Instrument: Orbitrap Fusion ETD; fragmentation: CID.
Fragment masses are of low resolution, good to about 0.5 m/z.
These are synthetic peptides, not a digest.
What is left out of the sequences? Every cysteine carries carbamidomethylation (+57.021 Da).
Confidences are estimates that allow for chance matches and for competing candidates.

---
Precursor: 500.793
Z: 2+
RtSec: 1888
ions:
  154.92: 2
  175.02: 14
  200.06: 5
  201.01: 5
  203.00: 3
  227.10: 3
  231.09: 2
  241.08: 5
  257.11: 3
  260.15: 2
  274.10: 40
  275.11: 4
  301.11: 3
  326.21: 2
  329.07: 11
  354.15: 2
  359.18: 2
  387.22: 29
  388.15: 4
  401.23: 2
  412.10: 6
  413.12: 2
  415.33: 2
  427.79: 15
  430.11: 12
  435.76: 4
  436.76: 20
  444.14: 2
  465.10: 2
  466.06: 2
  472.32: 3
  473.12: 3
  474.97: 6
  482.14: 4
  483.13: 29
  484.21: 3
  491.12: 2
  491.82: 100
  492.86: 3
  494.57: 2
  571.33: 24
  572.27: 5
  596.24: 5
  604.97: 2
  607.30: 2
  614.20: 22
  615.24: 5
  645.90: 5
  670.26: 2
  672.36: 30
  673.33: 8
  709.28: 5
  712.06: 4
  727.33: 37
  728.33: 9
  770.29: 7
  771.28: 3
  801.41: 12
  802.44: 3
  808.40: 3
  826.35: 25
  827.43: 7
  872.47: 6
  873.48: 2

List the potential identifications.
  GAAETALLVR, 99%

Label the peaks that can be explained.
491.82 precursor-H2O++, 274.10 y2, 727.33 b8, 672.36 y6, 387.22 y3, 483.13 b6-H2O, 826.35 b9, 571.33 y5, 614.20 b7, 436.76 y8++, 427.79 y8-H2O++, 175.02 y1, 430.11 b5, 801.41 y7, 329.07 b4, 728.33 b8 M+1, 673.33 y6 M+1, 827.43 b9 M+1, 412.10 b5-H2O, 872.47 y8, 596.24 b7-H2O, 709.28 b8-H2O, 200.06 b3, 572.27 y5 M+1, 615.24 b7 M+1, 388.15 y3 M+1, 802.44 y7 M+1, 473.12 a6, 301.11 a4, 257.11 y2-NH3, 484.21 b6-H2O M+1, 808.40 b9-H2O, 413.12 b5-H2O M+1, 873.48 y8 M+1

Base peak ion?
What appears at m/z 491.82 is precursor-H2O++, namely the whole peptide after loss of water.

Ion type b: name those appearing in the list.
b3, b4, b5, b7, b8 and b9.

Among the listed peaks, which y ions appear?
y1, y2, y3, y5, y6, y7 and y8.

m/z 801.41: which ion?
m/z 801.41 is assigned as y7, that is, the last 7 residues (ETALLVR), charge 1+.